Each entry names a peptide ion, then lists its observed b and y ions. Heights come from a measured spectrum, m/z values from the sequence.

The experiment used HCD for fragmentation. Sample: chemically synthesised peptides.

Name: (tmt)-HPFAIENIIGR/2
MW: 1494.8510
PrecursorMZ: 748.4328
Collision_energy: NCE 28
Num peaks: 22
175.119 4 y1
232.140 2 y2
345.224 2 y3
367.229 100 b1
462.761 2 b6^2
464.282 1 b2
519.782 9 b7^2
565.322 2 y10^2
572.352 7 y5
576.324 4 b8^2
611.350 2 b3
682.387 3 b4
701.394 3 y6
795.471 2 b5
814.478 2 y7
885.515 3 y8
924.514 2 b6
1032.584 2 y9
1038.557 2 b7
1129.636 53 y10
1151.641 1 b8
1321.747 1 b10

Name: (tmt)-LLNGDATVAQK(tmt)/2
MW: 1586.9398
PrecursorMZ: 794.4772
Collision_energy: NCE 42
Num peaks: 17
343.254 100 b1
376.276 91 y1
456.338 36 b2
504.334 30 y2
570.381 16 b3
575.371 43 y3
627.403 8 b4
674.440 13 y4
742.430 53 b5
775.488 7 y5
813.467 15 b6
846.525 15 y6
914.514 21 b7
1013.583 10 b8
1018.573 6 y8
1084.620 6 b9
1132.616 3 y9

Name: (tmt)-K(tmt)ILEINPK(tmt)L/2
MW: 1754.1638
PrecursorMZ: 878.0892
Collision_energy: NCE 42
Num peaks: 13
471.823 16 b4^2
489.360 9 y2
528.365 6 b5^2
585.387 13 b6^2
586.413 100 y3
587.428 100 b1
812.542 6 b8^2
813.596 26 b3
942.639 66 b4
1055.723 20 b5
1168.750 6 y8
1169.766 34 b6
1266.819 1 b7

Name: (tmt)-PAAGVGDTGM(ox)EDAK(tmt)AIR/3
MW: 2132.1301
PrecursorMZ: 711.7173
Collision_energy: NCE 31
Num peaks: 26
175.119 34 y1
288.203 3 y2
359.240 3 y3
394.271 93 y5^2
398.260 14 b2
451.785 14 y6^2
469.297 14 b3
516.306 7 y7^2
526.319 7 b4
589.824 3 y8^2
618.334 3 y9^2
625.387 10 b5
668.858 100 y10^2
682.409 3 b6
754.882 7 y12^2
787.535 7 y5
797.435 83 b7
832.927 14 y14^2
868.446 10 y15^2
887.956 7 b14^2
898.483 7 b8
903.964 7 y16^2
923.474 14 b15^2
955.505 7 b9
980.017 31 b16^2
1346.610 14 b12

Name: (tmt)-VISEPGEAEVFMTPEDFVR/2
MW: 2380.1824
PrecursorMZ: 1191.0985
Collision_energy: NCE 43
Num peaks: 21
175.119 38 y1
274.187 6 y2
329.239 100 b1
421.256 71 y3
442.323 45 b2
529.355 36 b3
536.283 16 y4
658.397 34 b4
685.326 1 y11^2
755.450 1 b5
762.378 15 y6
812.472 3 b6
863.426 4 y7
941.514 8 b7
994.466 4 y8
1012.551 4 b8
1141.594 12 b9
1240.603 6 y10
1369.646 2 y11
1440.683 4 y12
1723.800 4 y15

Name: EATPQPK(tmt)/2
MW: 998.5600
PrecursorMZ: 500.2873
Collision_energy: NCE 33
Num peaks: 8
201.087 6 b2
302.135 3 b3
349.724 33 y4^2
376.276 7 y1
400.247 6 y5^2
473.328 100 y2
601.387 3 y3
698.440 18 y4

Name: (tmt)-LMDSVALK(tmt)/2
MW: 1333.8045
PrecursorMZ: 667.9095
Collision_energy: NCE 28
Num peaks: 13
343.254 44 b1
376.276 39 y1
474.295 19 b2
489.360 14 y2
560.397 28 y3
589.322 100 b3
676.354 10 b4
746.497 67 y5
775.422 14 b5
846.459 11 b6
861.524 13 y6
959.543 12 b7
992.565 17 y7